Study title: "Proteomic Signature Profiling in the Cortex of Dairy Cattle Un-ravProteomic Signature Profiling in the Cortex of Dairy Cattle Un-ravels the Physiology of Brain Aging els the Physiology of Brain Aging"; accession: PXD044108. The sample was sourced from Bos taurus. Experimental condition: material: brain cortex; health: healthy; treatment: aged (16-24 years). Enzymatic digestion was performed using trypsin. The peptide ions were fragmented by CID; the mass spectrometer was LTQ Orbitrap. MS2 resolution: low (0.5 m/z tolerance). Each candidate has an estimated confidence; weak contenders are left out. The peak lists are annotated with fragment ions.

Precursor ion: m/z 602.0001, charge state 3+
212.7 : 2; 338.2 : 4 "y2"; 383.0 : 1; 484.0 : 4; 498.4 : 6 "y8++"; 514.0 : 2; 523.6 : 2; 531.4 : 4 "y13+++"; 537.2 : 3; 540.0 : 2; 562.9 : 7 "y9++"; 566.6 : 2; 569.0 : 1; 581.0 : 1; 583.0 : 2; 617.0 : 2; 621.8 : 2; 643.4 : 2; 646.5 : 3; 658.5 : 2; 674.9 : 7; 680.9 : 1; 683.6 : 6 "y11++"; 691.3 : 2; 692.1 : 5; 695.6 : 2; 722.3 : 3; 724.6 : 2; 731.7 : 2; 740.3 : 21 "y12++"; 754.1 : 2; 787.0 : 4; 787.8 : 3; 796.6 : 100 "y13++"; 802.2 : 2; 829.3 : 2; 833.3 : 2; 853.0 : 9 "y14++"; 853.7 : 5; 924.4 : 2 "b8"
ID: VLLLQLEDGKDLEYR
P(correct): 99%
Calculated monoisotopic mass: 1802.9778 Da
Intensity explained: 68%
Bond coverage: 8 of 14
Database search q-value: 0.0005
Source protein: Unconventional myosin-Va (MYO5A, G3MZH3)
Residues: 37-51
Protein's organism: Bos taurus